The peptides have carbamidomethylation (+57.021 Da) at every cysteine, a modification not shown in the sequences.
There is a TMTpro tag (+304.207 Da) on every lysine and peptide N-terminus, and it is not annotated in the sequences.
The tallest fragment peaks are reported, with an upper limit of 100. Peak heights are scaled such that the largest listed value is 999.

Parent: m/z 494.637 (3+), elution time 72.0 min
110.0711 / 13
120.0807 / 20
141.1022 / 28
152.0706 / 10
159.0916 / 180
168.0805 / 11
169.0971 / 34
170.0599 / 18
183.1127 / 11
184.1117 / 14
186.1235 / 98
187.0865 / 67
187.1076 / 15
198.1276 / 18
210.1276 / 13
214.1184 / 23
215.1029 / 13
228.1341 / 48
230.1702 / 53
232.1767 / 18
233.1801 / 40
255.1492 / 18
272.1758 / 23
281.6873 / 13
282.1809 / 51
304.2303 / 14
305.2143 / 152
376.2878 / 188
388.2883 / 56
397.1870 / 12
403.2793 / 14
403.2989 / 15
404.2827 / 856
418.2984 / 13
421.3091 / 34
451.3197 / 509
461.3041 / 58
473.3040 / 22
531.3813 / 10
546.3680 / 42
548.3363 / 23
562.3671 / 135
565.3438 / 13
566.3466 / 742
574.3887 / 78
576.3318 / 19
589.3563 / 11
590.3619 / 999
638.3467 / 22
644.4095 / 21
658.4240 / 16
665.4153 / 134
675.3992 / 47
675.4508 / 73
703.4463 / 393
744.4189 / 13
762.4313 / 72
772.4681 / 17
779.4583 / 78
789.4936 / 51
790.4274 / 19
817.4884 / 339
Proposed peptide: VWLNVDK
Conf.: 99%
Mods: only the fixed ones; Calculated mass: 1480.8899 Da; Intensity explained: 83%; Backbone bonds with an ion: 6 of 6; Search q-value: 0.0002; From protein: Inositol polyphosphate-4-phosphatase type I A (Inpp4a, Q62784); Residues: 531-537; Observed mass: 1480.889 Da; Stretches of unproven order: none
Labelled peaks: 590.36 = b2 | 404.28 = b1 | 566.35 = y2 | 451.32 = y1 | 703.45 = b3 | 817.49 = b4 | 376.29 = a1 | 159.09 = immonium W | 305.21 = tag ion | 562.37 = a2 | 665.42 = y3 | 186.12 = NV-28 internal | 779.46 = y4 | 675.45 = a3 | 762.43 = y4-17 | 789.49 = a4 | 228.13 = LN internal | 214.12 = NV internal | 548.34 = y2-18 | 187.11 = VD-28 internal | 215.10 = VD internal

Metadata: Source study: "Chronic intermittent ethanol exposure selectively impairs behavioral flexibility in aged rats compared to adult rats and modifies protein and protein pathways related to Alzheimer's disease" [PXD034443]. In terms of species, the sample is from Rattus norvegicus. Recorded for this sample: material: hippocampus; time: aged (70 weeks old at start); tmt mix: ethanol gavage and water gavage rats; fraction: 16. The sample was digested using trypsin. Run on Q Exactive HF.